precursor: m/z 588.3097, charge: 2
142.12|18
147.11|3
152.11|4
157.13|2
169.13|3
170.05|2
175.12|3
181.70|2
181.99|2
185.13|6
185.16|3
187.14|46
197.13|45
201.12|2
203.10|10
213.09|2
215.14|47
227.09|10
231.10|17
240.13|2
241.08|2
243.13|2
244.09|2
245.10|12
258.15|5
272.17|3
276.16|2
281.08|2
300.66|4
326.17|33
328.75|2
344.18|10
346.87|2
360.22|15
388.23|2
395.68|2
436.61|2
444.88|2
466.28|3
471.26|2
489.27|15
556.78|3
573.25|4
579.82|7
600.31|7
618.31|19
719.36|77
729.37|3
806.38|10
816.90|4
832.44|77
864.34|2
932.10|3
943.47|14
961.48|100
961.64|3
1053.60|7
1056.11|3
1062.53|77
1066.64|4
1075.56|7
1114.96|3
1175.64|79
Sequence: ITELTEENVK, probability 0.99
Modifications: none; Theoretical neutral mass: 1174.6081 Da; Error: -2.8 ppm; Intensity explained: 71%; Neutral mass: 1174.605 Da
Marked peaks: [(147.11, "y1"), (360.22, "y3"), (489.27, "y4"), (618.31, "y5"), (719.36, "y6"), (832.44, "y7"), (961.48, "y8"), (1062.53, "y9"), (215.14, "b2"), (344.18, "b3"), (471.26, "y4-H2O"), (943.47, "y8-H2O"), (197.13, "b2-H2O"), (326.17, "b3-H2O"), (187.14, "a2"), (203.10, "internal TE-CO"), (213.09, "internal TE-H2O"), (231.10, "internal TE"), (243.13, "internal EL"), (244.09, "internal EN")]

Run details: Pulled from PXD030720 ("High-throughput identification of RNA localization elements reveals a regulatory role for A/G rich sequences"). The sample derives from Mus musculus. Proteolysis was carried out with trypsin. These spectra were measured on Q Exactive HF. Processing: isotope clusters collapsed and converted to charge 1; other peaks left as measured.